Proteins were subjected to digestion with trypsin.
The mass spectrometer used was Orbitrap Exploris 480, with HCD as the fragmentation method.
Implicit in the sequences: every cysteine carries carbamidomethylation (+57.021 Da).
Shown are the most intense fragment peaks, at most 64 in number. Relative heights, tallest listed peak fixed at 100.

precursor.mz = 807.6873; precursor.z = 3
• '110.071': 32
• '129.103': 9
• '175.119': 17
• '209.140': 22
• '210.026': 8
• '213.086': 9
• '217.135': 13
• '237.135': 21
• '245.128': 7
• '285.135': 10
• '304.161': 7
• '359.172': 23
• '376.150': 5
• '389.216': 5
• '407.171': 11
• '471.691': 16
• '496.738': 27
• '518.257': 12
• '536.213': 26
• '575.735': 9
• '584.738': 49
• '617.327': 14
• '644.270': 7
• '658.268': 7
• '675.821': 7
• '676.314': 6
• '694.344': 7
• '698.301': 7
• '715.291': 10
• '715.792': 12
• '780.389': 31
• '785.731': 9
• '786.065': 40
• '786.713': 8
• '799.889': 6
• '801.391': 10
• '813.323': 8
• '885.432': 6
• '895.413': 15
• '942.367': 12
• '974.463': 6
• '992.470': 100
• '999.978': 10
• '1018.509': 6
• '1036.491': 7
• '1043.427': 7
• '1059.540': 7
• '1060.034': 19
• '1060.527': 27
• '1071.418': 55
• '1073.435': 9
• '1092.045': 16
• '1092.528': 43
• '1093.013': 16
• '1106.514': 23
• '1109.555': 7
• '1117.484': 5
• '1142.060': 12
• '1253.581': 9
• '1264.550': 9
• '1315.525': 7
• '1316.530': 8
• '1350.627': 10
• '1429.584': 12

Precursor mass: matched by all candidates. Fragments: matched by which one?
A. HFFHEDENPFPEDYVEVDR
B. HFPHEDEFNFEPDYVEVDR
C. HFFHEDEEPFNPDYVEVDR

Result: C, HFFHEDEEPFNPDYVEVDR.

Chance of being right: 0.99
Assigned peaks:
* 110.071 = Imm-H
* 175.119 = y1
* 213.086 = int(PD)
* 217.135 = int(PF-CO)
* 245.128 = int(PF)
* 285.135 = b2
* 359.172 = int(PFN)
* 376.150 = int(PDY)
* 389.216 = y3
* 407.171 = b6^2
* 471.691 = b7^2
* 496.738 = y8^2
* 518.257 = y4
* 536.213 = b8^2
* 575.735 = b9-H2O^2
* 584.738 = b9^2
* 617.327 = y5
* 658.268 = b10^2
* 675.821 = y11^2
* 698.301 = b5
* 715.291 = b11^2
* 715.792 = b11^2+i
* 780.389 = y6
* 895.413 = y7
* 942.367 = b7
* 974.463 = y8-H2O
* 992.470 = y8
* 1043.427 = a8
* 1071.418 = b8
* 1106.514 = y9
* 1253.581 = y10
* 1350.627 = y11
* 1429.584 = b11